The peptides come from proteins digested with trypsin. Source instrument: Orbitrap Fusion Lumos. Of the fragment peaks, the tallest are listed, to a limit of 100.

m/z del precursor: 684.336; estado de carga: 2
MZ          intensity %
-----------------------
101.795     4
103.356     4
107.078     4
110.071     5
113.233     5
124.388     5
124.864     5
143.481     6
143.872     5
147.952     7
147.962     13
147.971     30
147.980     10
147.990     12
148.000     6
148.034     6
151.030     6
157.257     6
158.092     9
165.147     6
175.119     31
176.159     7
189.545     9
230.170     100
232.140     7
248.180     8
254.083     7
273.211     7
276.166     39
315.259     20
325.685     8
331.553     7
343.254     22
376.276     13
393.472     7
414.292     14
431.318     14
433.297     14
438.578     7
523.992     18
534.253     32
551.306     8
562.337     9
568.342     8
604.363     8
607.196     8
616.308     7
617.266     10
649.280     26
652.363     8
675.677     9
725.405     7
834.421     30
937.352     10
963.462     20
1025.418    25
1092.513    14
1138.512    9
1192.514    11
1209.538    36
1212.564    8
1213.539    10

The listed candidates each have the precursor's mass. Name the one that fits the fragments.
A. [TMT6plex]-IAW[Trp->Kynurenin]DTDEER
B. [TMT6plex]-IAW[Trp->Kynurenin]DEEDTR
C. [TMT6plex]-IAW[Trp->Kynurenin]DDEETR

The answer is C. How many b and y ions does each candidate match? 6 for A, 8 for B and 11 for C.

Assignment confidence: good, 90%
Peaks accounted for: 230.170 is whole tag, 276.166 is y2, 534.253 is y4, 175.119 is y1, 834.421 is b5, 649.280 is y5, 1025.418 is y8, 343.254 is b1, 315.259 is a1, 963.462 is b6, 1092.513 is b7, 414.292 is b2, 937.352 is y7-NH3, 158.092 is y1-NH3, 604.363 is b3